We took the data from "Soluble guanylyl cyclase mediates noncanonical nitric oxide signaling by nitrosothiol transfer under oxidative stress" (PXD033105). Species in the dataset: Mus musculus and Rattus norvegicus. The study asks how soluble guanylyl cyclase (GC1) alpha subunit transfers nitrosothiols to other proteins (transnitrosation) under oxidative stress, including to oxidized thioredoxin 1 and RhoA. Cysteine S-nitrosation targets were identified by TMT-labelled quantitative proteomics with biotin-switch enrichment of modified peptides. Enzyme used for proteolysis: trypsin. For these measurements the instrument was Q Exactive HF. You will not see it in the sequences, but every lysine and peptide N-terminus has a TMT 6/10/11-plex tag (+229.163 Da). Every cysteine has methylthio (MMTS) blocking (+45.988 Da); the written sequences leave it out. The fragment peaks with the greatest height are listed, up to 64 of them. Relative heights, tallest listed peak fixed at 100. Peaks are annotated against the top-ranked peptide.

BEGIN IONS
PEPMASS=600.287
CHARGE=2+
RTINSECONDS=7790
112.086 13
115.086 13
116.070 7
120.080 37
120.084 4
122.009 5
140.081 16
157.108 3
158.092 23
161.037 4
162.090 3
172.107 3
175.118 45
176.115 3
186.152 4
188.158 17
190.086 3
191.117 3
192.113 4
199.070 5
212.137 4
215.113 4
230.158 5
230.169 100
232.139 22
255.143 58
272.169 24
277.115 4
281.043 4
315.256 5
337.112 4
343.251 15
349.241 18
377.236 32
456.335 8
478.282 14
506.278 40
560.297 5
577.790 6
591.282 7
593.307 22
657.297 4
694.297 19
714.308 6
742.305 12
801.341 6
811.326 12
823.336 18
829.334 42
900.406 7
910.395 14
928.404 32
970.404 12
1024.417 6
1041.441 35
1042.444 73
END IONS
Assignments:
  175.118 y1+ +R
  272.169 y2+ +P
  694.297 y6+
  823.336 y7+ +E
  377.236 b1+ +F
  506.278 b2+ +E
  593.307 b3+ +S
  742.305 b4+ +C
  829.334 b5+ +S
  928.404 b6+ +V
  157.108 y1-H2O+
  158.092 y1-NH3+
  255.143 y2-NH3+
  811.326 b5-H2O+
  910.395 b6-H2O+
  349.241 a1+
  478.282 a2+
  714.308 a4+
  801.341 a5+
  900.406 a6+
  591.282 precursor-H2O++
  112.086 immonium R-NH3
  120.080 immonium F
  230.169 intact tag
Possible sequences:
#1 FESCSVPR (very high)
Modified residues: only the fixed ones; Calculated mass: 1198.5678 Da; Matched intensity: 66%; Bond coverage: 7 of 7